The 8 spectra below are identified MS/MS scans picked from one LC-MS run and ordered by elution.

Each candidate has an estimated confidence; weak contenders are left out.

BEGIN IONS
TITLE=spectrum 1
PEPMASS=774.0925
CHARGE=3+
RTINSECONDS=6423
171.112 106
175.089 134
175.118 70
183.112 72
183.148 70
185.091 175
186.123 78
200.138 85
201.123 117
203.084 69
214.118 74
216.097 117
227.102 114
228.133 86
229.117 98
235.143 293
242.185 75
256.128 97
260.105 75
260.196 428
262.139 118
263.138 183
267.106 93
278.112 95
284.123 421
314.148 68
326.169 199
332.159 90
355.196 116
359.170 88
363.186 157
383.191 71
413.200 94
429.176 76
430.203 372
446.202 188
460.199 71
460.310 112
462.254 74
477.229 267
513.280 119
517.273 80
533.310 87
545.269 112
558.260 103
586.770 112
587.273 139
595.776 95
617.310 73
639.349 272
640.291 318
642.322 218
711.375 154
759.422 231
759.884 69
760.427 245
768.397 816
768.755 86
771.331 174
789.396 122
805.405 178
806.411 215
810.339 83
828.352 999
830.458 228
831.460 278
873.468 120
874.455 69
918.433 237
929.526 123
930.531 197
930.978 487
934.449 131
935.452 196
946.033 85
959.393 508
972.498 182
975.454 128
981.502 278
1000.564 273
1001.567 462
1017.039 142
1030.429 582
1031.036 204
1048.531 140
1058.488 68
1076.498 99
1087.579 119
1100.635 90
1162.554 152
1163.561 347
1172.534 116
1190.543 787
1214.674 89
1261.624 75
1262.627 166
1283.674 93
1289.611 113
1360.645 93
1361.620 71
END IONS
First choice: RSADAPLVVRPDSGNPLDTVLK [90%]
Calculated monoisotopic mass: 2319.2547 Da
Mass error: +0.4 ppm
Share of listed intensity explained: 26%
Bonds covered: 10 of 21
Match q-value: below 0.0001
Taxon: Sparus aurata
Peaks accounted for:
- 260.196: y2 +LK
- 460.310: y4 +TV
- 946.033: y18²⁺
- 430.203: b4
- 711.375: b7 +APL
- 533.310: b10²⁺ +VVR
- 639.349: b12²⁺ +PD
- 768.397: b15²⁺ +SGN
- 873.468: b17²⁺ +PL
- 930.978: b18²⁺ +D
- 981.502: b19²⁺ +T
- 1031.036: b20²⁺ +V
- 1087.579: b21²⁺ +L
- 242.185: y2-H2O
- 513.280: y10-H2O²⁺
- 759.884: b15-NH3²⁺
- 972.498: b19-H2O²⁺
- 284.123: int(DAP)
- 326.169: int(PLD)
Probable second peptide in the scan: SPFNVAVAPTVDLSK/2 at m/z 772.92, with b2 185.091, b3 332.159, b4 446.202, y4 462.254, b5 545.269, y7 759.422, y8 830.458, y9 929.526, y10 1000.564

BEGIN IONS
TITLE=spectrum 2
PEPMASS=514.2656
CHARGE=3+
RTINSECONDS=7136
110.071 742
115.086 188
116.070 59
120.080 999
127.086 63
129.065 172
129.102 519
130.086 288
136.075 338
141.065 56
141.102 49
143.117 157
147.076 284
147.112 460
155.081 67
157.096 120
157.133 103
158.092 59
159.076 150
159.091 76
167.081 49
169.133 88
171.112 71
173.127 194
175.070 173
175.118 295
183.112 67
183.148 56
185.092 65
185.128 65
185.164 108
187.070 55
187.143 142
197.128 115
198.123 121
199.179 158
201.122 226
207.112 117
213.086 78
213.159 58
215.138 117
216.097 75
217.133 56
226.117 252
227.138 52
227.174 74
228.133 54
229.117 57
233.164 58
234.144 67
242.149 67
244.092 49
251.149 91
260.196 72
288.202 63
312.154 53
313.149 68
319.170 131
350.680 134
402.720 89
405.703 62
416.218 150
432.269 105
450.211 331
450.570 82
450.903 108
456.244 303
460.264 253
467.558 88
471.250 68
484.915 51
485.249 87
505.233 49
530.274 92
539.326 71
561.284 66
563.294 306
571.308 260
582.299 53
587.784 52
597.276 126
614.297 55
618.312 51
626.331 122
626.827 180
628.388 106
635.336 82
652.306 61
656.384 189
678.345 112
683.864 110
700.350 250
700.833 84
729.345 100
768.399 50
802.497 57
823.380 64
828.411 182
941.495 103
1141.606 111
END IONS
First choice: SSPQSLLQHLMGSR [90%]
Calculated monoisotopic mass: 1539.7828 Da
Mass error: -5.0 ppm
Share of listed intensity explained: 32%
Bonds covered: 10 of 13
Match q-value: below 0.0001
Taxon: Sparus aurata
Peaks accounted for:
- 175.118: y1 +R
- 319.170: y3 +GS
- 450.211: y4 +M
- 563.294: y5 +L
- 700.350: y6 +H
- 350.680: y6²⁺
- 828.411: y7 +Q
- 941.495: y8 +L
- 471.250: y8²⁺
- 1141.606: y10 +SL
- 571.308: y10²⁺
- 635.336: y11²⁺ +Q
- 683.864: y12²⁺ +P
- 456.244: y12³⁺
- 175.070: b2 +SS
- 158.092: y1-NH3
- 405.703: y7-H2O²⁺
- 626.331: y11-H2O²⁺
- 626.827: y11-NH3²⁺
- 147.076: a2
- 313.149: int(SPQ)
- 110.071: Imm-H

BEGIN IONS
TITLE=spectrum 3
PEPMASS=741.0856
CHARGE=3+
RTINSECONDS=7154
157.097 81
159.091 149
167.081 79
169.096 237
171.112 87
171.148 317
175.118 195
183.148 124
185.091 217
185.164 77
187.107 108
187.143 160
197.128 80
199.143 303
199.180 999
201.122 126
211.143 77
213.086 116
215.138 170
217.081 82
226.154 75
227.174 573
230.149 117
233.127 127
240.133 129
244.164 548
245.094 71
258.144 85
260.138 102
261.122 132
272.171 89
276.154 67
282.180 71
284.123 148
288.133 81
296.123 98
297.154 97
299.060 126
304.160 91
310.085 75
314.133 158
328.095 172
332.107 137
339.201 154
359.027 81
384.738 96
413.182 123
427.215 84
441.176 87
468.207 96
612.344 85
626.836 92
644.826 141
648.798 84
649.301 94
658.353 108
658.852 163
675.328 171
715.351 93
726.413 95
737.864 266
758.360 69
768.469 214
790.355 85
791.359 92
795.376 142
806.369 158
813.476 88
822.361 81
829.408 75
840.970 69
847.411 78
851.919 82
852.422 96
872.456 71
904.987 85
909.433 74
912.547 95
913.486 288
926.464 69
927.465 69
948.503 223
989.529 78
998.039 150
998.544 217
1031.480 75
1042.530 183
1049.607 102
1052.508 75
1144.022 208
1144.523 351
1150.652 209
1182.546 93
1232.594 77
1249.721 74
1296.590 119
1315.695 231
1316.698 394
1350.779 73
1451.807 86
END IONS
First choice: LIVSEDLTTVTHVQTLNLPK [99%]
Calculated monoisotopic mass: 2220.2365 Da
Mass error: -0.7 ppm
Share of listed intensity explained: 27%
Bonds covered: 11 of 19
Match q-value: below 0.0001
Taxon: Sparus aurata
Peaks accounted for:
- 244.164: y2 +PK
- 813.476: y7
- 912.547: y8 +V
- 1049.607: y9 +H
- 1150.652: y10 +T
- 1249.721: y11 +V
- 1350.779: y12 +T
- 1451.807: y13 +T
- 726.413: y13²⁺
- 904.987: y16²⁺ +EDL
- 948.503: y17²⁺ +S
- 998.039: y18²⁺ +V
- 227.174: b2 +LI
- 226.154: y2-H2O
- 199.180: a2
- 332.107: int(SED)
- 998.544: y18²⁺ iso1

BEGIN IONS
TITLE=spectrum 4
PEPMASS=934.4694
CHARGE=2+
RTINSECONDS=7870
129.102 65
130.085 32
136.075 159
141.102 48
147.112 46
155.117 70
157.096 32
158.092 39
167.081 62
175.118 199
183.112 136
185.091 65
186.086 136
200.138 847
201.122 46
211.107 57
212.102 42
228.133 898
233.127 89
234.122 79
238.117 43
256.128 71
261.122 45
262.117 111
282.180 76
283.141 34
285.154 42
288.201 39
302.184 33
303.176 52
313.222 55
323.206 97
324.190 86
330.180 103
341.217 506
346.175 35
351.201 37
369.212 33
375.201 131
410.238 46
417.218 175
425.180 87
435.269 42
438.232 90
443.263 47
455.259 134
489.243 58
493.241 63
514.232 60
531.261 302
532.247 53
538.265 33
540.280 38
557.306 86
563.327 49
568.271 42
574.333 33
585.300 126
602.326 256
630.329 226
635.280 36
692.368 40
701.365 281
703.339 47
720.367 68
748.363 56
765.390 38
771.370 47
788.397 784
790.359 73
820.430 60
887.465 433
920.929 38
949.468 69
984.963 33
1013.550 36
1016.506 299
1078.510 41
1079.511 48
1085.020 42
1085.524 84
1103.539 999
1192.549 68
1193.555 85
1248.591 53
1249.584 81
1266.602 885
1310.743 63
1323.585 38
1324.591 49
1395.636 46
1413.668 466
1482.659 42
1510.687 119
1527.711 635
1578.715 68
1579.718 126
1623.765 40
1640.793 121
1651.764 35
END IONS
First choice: NLLNFYSEVSAVNNQR [99%]
Calculated monoisotopic mass: 1866.9224 Da
Mass error: +1.0 ppm
Share of listed intensity explained: 76%
Bonds covered: 14 of 15
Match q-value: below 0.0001
Taxon: Sparus aurata
Peaks accounted for:
- 175.118: y1 +R
- 303.176: y2 +Q
- 417.218: y3 +N
- 531.261: y4 +N
- 630.329: y5 +V
- 701.365: y6 +A
- 788.397: y7 +S
- 887.465: y8 +V
- 1016.506: y9 +E
- 1103.539: y10 +S
- 1266.602: y11 +Y
- 1413.668: y12 +F
- 1527.711: y13 +N
- 1640.793: y14 +L
- 228.133: b2 +NL
- 341.217: b3 +L
- 455.259: b4 +N
- 602.326: b5 +F
- 765.390: b6 +Y
- 158.092: y1-NH3
- 514.232: y4-NH3
- 771.370: y7-NH3
- 1085.524: y10-H2O
- 1248.591: y11-H2O
- 1249.584: y11-NH3
- 1510.687: y13-NH3
- 1623.765: y14-NH3
- 211.107: b2-NH3
- 323.206: b3-H2O
- 324.190: b3-NH3
- 438.232: b4-NH3
- 585.300: b5-NH3
- 748.363: b6-NH3
- 200.138: a2
- 313.222: a3
- 574.333: a5
- 234.122: int(NF-CO)
- 262.117: int(NF)
- 285.154: int(AVN)
- 375.201: int(LNF)
- 425.180: int(NFY)
- 538.265: int(LNFY)
- 136.075: Imm-Y

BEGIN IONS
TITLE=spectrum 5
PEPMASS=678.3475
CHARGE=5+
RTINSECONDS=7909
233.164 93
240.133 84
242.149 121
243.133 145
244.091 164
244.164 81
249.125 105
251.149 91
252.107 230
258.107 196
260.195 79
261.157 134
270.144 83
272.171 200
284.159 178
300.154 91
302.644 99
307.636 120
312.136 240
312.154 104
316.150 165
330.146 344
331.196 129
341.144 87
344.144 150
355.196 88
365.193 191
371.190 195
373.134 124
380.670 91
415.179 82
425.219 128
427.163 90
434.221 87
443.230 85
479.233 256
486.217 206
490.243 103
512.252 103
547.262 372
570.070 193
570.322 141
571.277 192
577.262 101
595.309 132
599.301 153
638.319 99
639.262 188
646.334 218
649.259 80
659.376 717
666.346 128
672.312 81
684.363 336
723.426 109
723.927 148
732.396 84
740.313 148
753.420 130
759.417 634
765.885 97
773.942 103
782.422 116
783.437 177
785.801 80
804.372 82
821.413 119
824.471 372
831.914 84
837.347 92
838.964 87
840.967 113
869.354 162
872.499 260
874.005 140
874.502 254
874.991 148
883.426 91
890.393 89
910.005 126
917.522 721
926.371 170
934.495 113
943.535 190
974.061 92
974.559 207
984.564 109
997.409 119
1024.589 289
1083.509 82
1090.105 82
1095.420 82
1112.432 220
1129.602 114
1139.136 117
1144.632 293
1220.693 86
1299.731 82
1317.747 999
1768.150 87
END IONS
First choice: GGHLNC[+57.0215]TEGADPMTISVTTKPPLNLVLHTGEK [99%]
Calculated monoisotopic mass: 3386.6963 Da
Mass error: +1.4 ppm
Share of listed intensity explained: 56%
Bonds covered: 23 of 31
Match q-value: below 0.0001
Taxon: Sparus aurata
Peaks accounted for:
- 434.221: y4
- 571.277: y5 +H
- 684.363: y6 +L
- 783.437: y7 +V
- 1220.693: y11
- 1317.747: y12 +P
- 659.376: y12²⁺
- 723.426: y13²⁺ +K
- 773.942: y14²⁺ +T
- 824.471: y15²⁺ +T
- 874.005: y16²⁺ +V
- 917.522: y17²⁺ +S
- 974.061: y18²⁺ +I
- 1024.589: y19²⁺ +T
- 1090.105: y20²⁺ +M
- 759.417: y21³⁺ +P
- 252.107: b3 +GGH
- 365.193: b4 +L
- 479.233: b5 +N
- 639.262: b6 +C[+57.0215]
- 740.313: b7 +T
- 869.354: b8 +E
- 926.371: b9 +G
- 997.409: b10 +A
- 1112.432: b11 +D
- 316.150: y3-NH3
- 666.346: y6-H2O
- 1299.731: y12-H2O
- 1095.420: b11-NH3
- 244.091: int(GAD)
- 251.149: int(HL)
- 258.107: int(EGA)
- 312.136: int(PMT-H2O)
- 330.146: int(PMT)
- 331.196: int(TTK)
- 341.144: int(GADP)
- 373.134: int(EGAD)
- 443.230: int(PMTI)
- 723.927: y13²⁺ iso1
- 874.502: y16²⁺ iso1
- 974.559: y18²⁺ iso1

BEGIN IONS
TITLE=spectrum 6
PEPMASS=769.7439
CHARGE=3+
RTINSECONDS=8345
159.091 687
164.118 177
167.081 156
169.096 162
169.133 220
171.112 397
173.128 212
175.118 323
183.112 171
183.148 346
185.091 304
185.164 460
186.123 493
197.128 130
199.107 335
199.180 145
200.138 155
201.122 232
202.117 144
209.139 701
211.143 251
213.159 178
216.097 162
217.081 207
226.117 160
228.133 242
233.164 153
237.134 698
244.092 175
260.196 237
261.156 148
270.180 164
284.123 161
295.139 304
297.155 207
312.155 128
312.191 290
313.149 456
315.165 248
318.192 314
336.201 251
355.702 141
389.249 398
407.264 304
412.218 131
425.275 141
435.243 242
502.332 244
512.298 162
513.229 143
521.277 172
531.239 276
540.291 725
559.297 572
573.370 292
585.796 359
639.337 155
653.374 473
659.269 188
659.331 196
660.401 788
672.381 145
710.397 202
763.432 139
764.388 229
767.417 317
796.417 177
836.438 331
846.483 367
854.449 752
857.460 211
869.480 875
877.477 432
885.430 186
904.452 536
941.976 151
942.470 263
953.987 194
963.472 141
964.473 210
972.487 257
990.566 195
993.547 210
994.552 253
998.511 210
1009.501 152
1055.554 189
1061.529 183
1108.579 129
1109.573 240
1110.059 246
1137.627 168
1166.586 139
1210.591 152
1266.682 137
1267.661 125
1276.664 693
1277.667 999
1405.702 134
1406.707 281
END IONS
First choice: TPILLHDHNEFLNEQVFLK [99%]
Calculated monoisotopic mass: 2306.2059 Da
Mass error: +1.7 ppm
Share of listed intensity explained: 16%
Bonds covered: 11 of 18
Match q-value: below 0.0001
Taxon: Sparus aurata
Peaks accounted for:
- 260.196: y2 +LK
- 407.264: y3 +F
- 763.432: y6 +EQV
- 877.477: y7 +N
- 990.566: y8 +L
- 1137.627: y9 +F
- 885.430: y14²⁺
- 941.976: y15²⁺ +L
- 998.511: y16²⁺ +L
- 199.107: b2 +TP
- 312.191: b3 +I
- 425.275: b4 +L
- 521.277: b9²⁺
- 585.796: b10²⁺ +E
- 659.331: b11²⁺ +F
- 764.388: b13-NH3²⁺
- 942.470: b16-NH3²⁺
- 171.112: a2
Probable second peptide in the scan: HVVGFLGGSPSQVSEGKEPADFWSALGGKK/4 at m/z 768.65, with b2 237.134, b3 336.201, y4 389.249, y5 502.332, b5 540.291, y6 573.370, b6 653.374, y7 660.401, b7 710.397, b8 767.417, y8 846.483, b9 854.449, y9 993.547, y10 1108.579, b12 1166.586, y12 1276.664, y13 1405.702

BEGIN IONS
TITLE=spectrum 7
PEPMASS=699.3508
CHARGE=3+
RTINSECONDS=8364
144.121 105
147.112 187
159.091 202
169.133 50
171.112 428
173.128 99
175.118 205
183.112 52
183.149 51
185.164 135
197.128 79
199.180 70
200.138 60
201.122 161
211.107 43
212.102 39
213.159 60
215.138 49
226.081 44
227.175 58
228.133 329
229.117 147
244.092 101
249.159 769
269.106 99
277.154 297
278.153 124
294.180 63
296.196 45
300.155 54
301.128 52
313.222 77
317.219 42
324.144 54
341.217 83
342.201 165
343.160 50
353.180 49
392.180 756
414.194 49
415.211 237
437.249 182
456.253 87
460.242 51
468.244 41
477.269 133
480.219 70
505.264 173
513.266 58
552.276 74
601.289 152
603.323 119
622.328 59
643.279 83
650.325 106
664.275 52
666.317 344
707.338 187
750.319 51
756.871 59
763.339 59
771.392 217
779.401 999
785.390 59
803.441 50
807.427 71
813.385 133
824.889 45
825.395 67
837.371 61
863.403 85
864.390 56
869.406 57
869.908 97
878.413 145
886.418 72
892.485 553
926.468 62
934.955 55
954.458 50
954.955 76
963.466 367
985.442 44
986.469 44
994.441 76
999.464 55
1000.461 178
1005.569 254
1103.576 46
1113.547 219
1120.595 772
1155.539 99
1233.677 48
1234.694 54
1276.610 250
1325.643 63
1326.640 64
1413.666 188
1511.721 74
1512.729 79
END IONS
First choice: GIGIENVHYLNDGLWHMK [99%]
Calculated monoisotopic mass: 2095.0309 Da
Mass error: -0.2 ppm
Share of listed intensity explained: 32%
Bonds covered: 14 of 17
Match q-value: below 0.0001
Taxon: Sparus aurata
Peaks accounted for:
- 147.112: y1 +K
- 278.153: y2 +M
- 415.211: y3 +H
- 601.289: y4 +W
- 771.392: y6 +GL
- 886.418: y7 +D
- 1000.461: y8 +N
- 1113.547: y9 +L
- 1276.610: y10 +Y
- 1413.666: y11 +H
- 707.338: y11²⁺
- 1512.729: y12 +V
- 756.871: y12²⁺
- 878.413: y14²⁺ +EN
- 934.955: y15²⁺ +I
- 963.466: y16²⁺ +G
- 171.112: b2 +GI
- 228.133: b3 +G
- 341.217: b4 +I
- 1325.643: b12
- 869.908: y14-NH3²⁺
- 954.458: y16-H2O²⁺
- 954.955: y16-NH3²⁺
- 200.138: a3
- 313.222: a4
- 300.155: int(GIE)
- 343.160: int(ENV)
- 414.194: int(GIEN)
- 480.219: int(ENVH)
- 159.091: Imm-W
- 1326.640: b12 iso1

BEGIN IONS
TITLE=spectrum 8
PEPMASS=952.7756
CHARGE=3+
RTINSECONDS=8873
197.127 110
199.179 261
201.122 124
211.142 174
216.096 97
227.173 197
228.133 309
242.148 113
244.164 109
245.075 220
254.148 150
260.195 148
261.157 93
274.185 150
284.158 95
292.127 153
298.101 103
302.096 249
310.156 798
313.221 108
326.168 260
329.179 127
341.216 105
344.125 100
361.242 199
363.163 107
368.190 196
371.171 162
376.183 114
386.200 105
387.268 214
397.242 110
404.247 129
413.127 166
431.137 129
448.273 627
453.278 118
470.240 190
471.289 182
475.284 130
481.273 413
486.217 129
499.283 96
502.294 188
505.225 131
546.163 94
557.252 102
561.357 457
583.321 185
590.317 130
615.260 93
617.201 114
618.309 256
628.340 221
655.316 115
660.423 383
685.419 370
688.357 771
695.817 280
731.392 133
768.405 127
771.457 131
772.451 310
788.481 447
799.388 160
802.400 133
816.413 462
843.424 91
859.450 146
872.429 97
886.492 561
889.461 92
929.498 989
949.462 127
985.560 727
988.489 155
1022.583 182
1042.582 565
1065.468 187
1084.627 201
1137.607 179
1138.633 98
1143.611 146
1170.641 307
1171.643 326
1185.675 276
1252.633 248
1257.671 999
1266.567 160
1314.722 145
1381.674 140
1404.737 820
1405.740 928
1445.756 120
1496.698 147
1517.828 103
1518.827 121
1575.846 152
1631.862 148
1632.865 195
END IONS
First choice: LLEDFLQEGEDADEDDAYQVLSTLK [90%]
Calculated monoisotopic mass: 2855.3236 Da
Mass error: -6.5 ppm
Share of listed intensity explained: 19%
Bonds covered: 16 of 24
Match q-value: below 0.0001
Taxon: Sparus aurata
Peaks accounted for:
- 260.195: y2 +LK
- 361.242: y3 +T
- 448.273: y4 +S
- 561.357: y5 +L
- 660.423: y6 +V
- 788.481: y7 +Q
- 1022.583: y9 +AY
- 1137.607: y10 +D
- 1252.633: y11 +D
- 1381.674: y12 +E
- 1496.698: y13 +D
- 227.173: b2 +LL
- 618.309: b5 +EDF
- 731.392: b6 +L
- 859.450: b7 +Q
- 988.489: b8 +E
- 771.457: y7-NH3
- 199.179: a2
- 590.317: a5
Probable second peptide in the scan: PSTHDWINNPLDVVEGMFAASQSNPK/3 at m/z 952.12, with y2 244.164, y8 802.400, y9 949.462, b9 1065.468, y12 1266.567

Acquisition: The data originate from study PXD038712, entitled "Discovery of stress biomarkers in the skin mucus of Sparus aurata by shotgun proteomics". The sample was sourced from Sparus aurata. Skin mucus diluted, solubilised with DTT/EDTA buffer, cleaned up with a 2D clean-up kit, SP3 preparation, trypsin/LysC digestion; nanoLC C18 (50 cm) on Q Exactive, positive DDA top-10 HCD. Experimental condition: material: skin mucus; treatment: hypoxia. Protein cleavage by trypsin. The peptides were measured on Q Exactive.